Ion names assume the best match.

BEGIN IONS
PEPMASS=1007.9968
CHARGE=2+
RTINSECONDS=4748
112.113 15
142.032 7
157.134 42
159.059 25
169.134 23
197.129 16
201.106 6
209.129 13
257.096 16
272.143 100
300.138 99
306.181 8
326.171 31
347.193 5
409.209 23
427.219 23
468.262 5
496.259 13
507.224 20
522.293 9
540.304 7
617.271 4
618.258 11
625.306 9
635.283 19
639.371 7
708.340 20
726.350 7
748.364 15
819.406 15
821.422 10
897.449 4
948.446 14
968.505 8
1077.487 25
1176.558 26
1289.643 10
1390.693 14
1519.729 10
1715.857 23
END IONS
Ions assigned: y(3) at 347.193, y(4) at 507.224, y(5) at 635.283, y(6) at 748.364, y(7) at 819.406, y(8) at 948.446, y(9) at 1077.487, y(10) at 1176.558, y(11) at 1289.643, y(12) at 1390.693, y(13) at 1519.729, y(15) at 1715.857, b(2) at 300.138, b(4) at 496.259, b(5) at 625.306, b(6) at 726.350, y(5)-H2O at 617.271, y(5)-NH3 at 618.258, b(6)-H2O at 708.340, b(7)-H2O at 821.422, a(1) at 112.113, a(2) at 272.143, a(4) at 468.262, PV-CO internal at 169.134, PV internal at 197.129, PVE internal at 326.171, PVET internal at 427.219, PVETL internal at 540.304, PVETLV internal at 639.371
Peptide: (+26)-IC(cam)PVETLVEEAIQC(cam)AEK
Match confidence: highly likely
Could also be: -
PTMs: an acetaldehyde adduct on the N-terminus, carbamidomethylation on C2 and carbamidomethylation on C14
Calculated monoisotopic mass: 2013.9751 Da
Explained intensity: 79%
Bonds covered: 12 of 16
Species: Homo sapiens

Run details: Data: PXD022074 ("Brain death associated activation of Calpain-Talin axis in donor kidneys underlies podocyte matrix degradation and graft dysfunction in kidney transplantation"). The biological material was derived from Homo sapiens. Sample details: run type: fraction series; material: kidney cortex biopsy, pooled; fraction: gel slice 18. Proteolysis: trypsin. Spectra were acquired on Q Exactive HF.